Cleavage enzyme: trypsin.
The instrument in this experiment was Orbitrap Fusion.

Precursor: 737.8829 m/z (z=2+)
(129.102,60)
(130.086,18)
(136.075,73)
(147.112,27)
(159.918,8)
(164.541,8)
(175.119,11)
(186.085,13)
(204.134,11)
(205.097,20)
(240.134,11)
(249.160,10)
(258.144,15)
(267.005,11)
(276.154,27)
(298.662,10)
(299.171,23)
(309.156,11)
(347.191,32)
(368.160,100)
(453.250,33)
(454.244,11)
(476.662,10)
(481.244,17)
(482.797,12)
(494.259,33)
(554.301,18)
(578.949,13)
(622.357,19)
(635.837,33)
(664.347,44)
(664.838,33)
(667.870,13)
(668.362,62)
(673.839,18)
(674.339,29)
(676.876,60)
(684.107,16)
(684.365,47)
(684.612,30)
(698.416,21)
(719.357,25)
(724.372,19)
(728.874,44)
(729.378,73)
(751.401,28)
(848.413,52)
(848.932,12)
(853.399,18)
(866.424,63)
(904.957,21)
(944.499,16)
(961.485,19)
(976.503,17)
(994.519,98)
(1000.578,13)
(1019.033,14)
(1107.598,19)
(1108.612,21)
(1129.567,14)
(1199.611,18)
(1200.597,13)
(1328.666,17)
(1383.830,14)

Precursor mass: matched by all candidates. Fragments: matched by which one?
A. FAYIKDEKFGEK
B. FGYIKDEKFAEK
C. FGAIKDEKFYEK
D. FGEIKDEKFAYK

B = FGYIKDEKFAEK. b and y ions matched to peaks: 6 for A, 20 for B, 8 for C and 6 for D.

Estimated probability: 0.99
Matched peaks: 129.102 y1-H2O | 130.086 y1-NH3 | 136.075 imm. Y | 147.112 y1 | 205.097 b2 | 258.144 y2-H2O | 276.154 y2 | 347.191 y3 | 368.160 b3 | 453.250 a4 | 481.244 b4 | 494.259 y4 | 554.301 y9(2+) | 622.357 y5 | 635.837 y10(2+) | 664.347 y11(2+) | 664.838 b11(2+) | 724.372 b6 | 728.874 precursor-H2O(2+) | 729.378 precursor-NH3(2+) | 751.401 y6 | 848.413 y7-H2O | 853.399 b7 | 866.424 y7 | 976.503 y8-H2O | 994.519 y8 | 1107.598 y9 | 1199.611 b10 | 1328.666 b11